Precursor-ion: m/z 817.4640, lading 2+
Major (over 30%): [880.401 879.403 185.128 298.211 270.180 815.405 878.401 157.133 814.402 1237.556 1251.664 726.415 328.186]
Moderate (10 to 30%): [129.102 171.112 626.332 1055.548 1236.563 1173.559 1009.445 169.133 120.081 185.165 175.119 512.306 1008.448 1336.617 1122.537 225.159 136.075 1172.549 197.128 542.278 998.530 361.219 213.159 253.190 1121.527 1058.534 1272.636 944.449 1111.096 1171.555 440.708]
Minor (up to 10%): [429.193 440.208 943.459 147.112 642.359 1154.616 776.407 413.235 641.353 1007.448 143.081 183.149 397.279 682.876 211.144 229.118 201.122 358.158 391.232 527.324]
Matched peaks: 147.112 is y1; 726.415 is y7; 998.530 is y11; 1055.548 is y12; 1154.616 is y13; 1251.664 is y14; 626.332 is y14 2+; 682.876 is y15 2+; 171.112 is b2; 270.180 is b3; 129.102 is y1-H2O
Peptide call: GLVLPVGGGSAPGPLQSK 90%
Mods: none | Molecular formula: C73H124N20O22 | Monoisotopic mass: 1632.9199 Da | Precursor mass error: -4.0 ppm | Share of listed intensity explained: 19% | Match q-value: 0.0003 | Order not fixed by the main ion series: G1-L2, G8-A11, P12-S17
Likely co-fragmented peptide: AILVDLEPGTM[Oxidation]DSVR/2 at m/z 816.42, with 175.119 is y1; 185.128 is b2; 298.211 is b3; 361.219 is y3; 397.279 is b4; 512.306 is b5; 878.401 is y8; 1007.448 is y9

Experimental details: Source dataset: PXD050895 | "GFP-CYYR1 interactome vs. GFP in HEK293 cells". Sample origin: Homo sapiens. Experimental condition: strain: HEK293; material: cell lysate; extract: GFP-Trap affinity pull-down. The peptides result from digestion with trypsin. Instrument and fragmentation method: Q Exactive HF-X, HCD.